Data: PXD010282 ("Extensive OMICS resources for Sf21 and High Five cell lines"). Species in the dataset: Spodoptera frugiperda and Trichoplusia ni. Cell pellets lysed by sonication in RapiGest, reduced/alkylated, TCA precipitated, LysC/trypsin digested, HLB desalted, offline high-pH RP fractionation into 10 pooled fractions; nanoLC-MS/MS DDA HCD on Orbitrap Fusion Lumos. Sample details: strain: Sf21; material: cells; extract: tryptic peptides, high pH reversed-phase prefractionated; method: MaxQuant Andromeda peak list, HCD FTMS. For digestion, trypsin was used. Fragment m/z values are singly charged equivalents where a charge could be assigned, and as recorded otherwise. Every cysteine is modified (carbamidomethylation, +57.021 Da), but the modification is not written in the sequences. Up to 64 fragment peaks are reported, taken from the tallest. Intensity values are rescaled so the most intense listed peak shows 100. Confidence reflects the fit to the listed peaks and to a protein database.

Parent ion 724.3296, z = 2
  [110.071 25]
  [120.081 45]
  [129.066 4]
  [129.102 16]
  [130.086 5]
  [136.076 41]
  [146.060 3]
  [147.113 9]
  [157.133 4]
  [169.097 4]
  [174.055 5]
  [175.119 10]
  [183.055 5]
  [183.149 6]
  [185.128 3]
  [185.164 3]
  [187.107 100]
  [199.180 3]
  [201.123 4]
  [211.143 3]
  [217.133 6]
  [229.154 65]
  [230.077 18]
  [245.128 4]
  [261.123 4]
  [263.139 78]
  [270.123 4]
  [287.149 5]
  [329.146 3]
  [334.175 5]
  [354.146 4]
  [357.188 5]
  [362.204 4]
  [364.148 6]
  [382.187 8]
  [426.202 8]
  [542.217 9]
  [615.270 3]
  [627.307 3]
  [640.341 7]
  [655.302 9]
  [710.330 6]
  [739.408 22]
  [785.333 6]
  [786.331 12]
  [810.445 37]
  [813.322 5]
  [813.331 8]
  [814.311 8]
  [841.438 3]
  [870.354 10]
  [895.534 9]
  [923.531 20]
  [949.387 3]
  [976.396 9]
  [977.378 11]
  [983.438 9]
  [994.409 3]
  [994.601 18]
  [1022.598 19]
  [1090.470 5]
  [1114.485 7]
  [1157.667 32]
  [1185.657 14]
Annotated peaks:
mz,ion
110.071,imm. H
120.081,imm. F
169.097,y2-H2O
187.107,y2
230.077,b2
329.146,b3
334.175,y3
382.187,internal PFH
426.202,b4
542.217,internal PFHC
655.302,internal PFHCI
710.330,b6
870.354,b7
983.438,b8
1114.485,b9
Best candidate: DNVPFHCIMFPA - very high
Modified residues: only the fixed ones
Formula: C66H94N16O17S2
Calculated monoisotopic mass: 1446.6424 Da
Matched intensity: 32%
Bond coverage: 8 of 11
Protein match: Methionine--tRNA ligase, cytoplasmic (LOC118279867, A0A9R0E3E4)
Residues: 550-561
Neutral mass: 1446.645 Da
Peptide ends: one end was not made by the enzyme
Stretches of unproven order: D1-N2, F5-H6, P11-A12